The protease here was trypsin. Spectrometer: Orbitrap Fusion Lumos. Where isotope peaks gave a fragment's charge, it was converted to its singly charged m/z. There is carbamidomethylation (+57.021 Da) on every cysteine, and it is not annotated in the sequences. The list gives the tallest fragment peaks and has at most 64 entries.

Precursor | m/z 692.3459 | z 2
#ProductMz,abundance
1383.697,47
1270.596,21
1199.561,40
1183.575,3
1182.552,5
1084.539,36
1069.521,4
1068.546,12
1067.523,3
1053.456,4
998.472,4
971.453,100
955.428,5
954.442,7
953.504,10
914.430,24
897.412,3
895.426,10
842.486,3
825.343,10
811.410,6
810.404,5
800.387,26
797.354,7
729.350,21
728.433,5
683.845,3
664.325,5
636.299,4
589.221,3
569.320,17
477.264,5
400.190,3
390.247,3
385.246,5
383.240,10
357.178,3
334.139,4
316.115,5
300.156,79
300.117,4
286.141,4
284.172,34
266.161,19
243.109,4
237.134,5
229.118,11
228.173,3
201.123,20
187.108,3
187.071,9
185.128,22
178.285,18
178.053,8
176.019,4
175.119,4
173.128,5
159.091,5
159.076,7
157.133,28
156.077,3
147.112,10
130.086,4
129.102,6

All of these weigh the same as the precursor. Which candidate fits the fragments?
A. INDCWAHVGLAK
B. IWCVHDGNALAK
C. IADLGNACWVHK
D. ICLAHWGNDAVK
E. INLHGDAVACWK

The peptide is IADLGNACWVHK (C). Matching the b and y ions to the spectrum gives 3 for A, 4 for B, 13 for C, 2 for D and 2 for E.

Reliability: 99%
Labelled peaks:
y1 147.11
y2 284.17
y3 383.24
y4 569.32
y5 729.35
y6 800.39
y7 914.43
y8 971.45
y9 1084.54
y10 1199.56
y11 1270.60
b2 185.13
b3 300.16
y1-18 129.10
y1-17 130.09
y2-18 266.16
y7-17 897.41
b8-18 797.35
a2 157.13
internal AD-28 159.08
internal AD 187.07
internal DL-28 201.12
internal DL 229.12
internal VH 237.13
internal GNA 243.11
internal DLG 286.14
internal ADLG 357.18
immonium W 159.09